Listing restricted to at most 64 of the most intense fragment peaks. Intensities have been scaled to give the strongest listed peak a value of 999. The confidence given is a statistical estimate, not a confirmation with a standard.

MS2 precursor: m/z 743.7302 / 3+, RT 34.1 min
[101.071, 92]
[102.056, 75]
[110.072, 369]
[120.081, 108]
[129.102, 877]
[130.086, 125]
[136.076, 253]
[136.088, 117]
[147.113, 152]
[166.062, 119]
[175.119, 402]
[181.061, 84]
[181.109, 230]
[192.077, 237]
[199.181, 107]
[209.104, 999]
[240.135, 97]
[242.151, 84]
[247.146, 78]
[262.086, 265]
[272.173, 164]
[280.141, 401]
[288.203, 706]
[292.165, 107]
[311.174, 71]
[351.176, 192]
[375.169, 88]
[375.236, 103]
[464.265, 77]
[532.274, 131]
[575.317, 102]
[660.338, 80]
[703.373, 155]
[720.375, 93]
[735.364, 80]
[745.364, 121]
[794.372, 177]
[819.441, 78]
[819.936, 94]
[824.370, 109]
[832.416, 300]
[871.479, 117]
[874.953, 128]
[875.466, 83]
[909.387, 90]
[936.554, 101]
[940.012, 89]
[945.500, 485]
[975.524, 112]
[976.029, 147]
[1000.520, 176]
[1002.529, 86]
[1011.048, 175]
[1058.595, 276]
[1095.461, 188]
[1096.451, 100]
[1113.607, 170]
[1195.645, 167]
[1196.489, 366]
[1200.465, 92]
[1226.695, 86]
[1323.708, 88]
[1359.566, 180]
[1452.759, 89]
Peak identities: {"y1 +R": 175.119, "y3 +LS": 375.236, "y5 +AE": 575.317, "y6 +Q": 703.373, "y7 +E": 832.416, "y8 +L": 945.500, "y9 +L": 1058.595, "y10 +H": 1195.645, "y11 +Q": 1323.708, "y12 +E": 1452.759, "y14++ +GK": 819.441, "y16++ +LQ": 940.012, "y17++ +A": 975.524, "y18++ +A": 1011.048, "b2 +AH": 209.104, "b3 +A": 280.141, "b4 +A": 351.176, "b5 +L": 464.265, "y15-NH3++": 874.953, "y18-NH3++": 1002.529, "a2": 181.109, "int LQ": 242.151, "immonium Q": 101.071, "immonium E": 102.056, "immonium H": 110.072, "y14++ iso1": 819.936, "y17++ iso1": 976.029}
Candidate peptides:
#1 AHAALQGKEQHLLEQAELSR | 0.99
PTMs: none; Elemental formula: C95H157N31O31; Intensity explained: 47%; Backbone bonds with an ion: 15 of 19; Protein: Centrosome-associated protein CEP250 (CEP250, Q9BV73); Protein positions: 1973-1992; Residues whose order the peaks leave open: A1-H2, G7-K8, A16-E17, L18-S19

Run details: Taxon: Homo sapiens. Experimental condition: material: purified centrosomes; extract: centrosome fraction; method: nanoLC-MS/MS, Q Exactive. Proteins were proteolysed with trypsin. Note that fragmentation was by HCD.